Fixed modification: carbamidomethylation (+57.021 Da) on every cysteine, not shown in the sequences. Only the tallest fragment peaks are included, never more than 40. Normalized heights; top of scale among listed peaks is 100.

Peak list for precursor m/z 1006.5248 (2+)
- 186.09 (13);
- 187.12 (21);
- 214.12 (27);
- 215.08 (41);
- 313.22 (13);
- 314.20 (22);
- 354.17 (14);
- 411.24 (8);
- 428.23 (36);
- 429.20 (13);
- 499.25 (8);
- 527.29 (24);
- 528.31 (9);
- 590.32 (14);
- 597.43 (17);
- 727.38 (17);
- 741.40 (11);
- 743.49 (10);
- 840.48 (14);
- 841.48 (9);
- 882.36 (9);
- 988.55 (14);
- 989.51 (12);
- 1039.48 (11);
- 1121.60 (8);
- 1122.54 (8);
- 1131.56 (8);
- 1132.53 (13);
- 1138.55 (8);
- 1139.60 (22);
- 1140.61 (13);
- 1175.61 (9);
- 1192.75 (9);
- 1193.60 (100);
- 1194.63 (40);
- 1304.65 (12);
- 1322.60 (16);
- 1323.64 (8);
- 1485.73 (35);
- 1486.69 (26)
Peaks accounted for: 354.17 y3+ | 590.32 y5+ | 727.38 y6+ | 1193.60 y10+ | 597.43 y10++ | 1322.60 y11+ | 1485.73 y12+ | 743.49 y12++ | 215.08 b2+ | 314.20 b3+ | 428.23 b4+ | 527.29 b5+ | 1175.61 y10-H2O+ | 1304.65 y11-H2O+ | 411.24 b4-NH3+ | 1139.60 b10-H2O+ | 187.12 a2+ | 499.25 a5+ | 429.20 b4+ iso1 | 528.31 b5+ iso1 | 1140.61 b10-H2O+ iso1 | 1194.63 y10+ iso1 | 1323.64 y11+ iso1 | 1486.69 y12+ iso1
Hits: {"DVVNVYEPQLQHHVAQK(+8)": "99%"}
Modifications: a heavy SILAC label on K17
Elemental formula: C83[13C]6H138N24[15N]2O27
Theoretical neutral mass: 2011.0367 Da
Precursor mass error: -0.8 ppm
Intensity explained: 74%
Backbone bonds with an ion: 9 of 16
Protein match: UDP-N-acetylhexosamine pyrophosphorylase (UAP1, Q16222)
Position in protein: 340-356
Protein's organism: Homo sapiens
Order not shown by the fragments: D1-V2, P8-Q11, H13-V14, A15-K17

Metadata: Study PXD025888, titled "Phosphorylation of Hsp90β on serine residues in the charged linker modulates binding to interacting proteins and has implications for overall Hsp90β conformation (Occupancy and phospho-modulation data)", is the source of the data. This one is from Homo sapiens. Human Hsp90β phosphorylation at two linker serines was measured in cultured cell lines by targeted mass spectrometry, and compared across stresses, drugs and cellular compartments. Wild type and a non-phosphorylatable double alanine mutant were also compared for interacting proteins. Acquisition instrument: Orbitrap Fusion. Fragments were measured at unit resolution, so match them within 0.5 m/z.